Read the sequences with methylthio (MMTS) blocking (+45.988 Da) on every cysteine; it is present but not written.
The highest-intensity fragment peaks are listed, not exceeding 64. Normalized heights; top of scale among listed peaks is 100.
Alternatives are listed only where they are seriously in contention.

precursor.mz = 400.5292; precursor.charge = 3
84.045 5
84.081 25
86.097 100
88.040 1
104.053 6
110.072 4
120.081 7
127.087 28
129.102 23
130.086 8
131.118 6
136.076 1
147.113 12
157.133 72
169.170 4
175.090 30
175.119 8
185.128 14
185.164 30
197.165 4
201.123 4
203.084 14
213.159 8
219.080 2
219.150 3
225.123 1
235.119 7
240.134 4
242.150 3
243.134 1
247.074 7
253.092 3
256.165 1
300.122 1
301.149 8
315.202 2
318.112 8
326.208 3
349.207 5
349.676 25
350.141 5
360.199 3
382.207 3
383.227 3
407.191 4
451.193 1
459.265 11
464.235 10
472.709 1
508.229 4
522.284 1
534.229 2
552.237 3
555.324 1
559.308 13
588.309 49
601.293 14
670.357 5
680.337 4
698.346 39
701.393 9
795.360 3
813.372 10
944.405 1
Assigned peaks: y1 +K 147.113, y3 +TT 349.207, y4 +D 464.235, y5 +H 601.293, y5^2 301.149, y6 +P 698.346, y6^2 349.676, y7 +D 813.372, y7^2 407.191, y8 +M 944.405, y8^2 472.709, y9^2 +A 508.229, b2 +AI 185.128, b3 +A 256.165, y1-H2O 129.102, y1-NH3 130.086, y6-H2O 680.337, y7-H2O 795.360, a2 157.133, AM-CO internal 175.090, AM internal 203.084, MD-CO internal 219.080, PH internal 235.119, MD internal 247.074, HD internal 253.092, AMD internal 318.112, PHDT internal 451.193, PHDTT internal 552.237, Imm-K-NH3 84.081, Imm-L/I 86.097, Imm-D 88.040, Imm-M 104.053, Imm-H 110.072
Sequence: AIAMDPHDTTK, 99%
Mods: none
Formula: C50H82N14O18S
Theoretical neutral mass: 1198.5652 Da
Intensity explained: 67%
Cleavages seen: 8 of 10
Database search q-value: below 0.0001
Taxon: Saccharomyces cerevisiae
Precursor neutral mass: 1198.566 Da

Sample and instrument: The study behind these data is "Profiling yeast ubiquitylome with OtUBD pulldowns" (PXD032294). Taxonomy: Saccharomyces cerevisiae. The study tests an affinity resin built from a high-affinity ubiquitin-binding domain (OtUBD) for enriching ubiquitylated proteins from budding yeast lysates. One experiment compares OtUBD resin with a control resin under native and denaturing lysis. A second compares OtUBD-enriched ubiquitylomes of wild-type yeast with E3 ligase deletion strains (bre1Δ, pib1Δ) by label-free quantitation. Experimental condition: material: whole cell lysate, affinity pulldown eluate; medium: YPD; time: mid-exponential phase. The proteins had been digested by trypsin. The mass spectrometer was Q Exactive.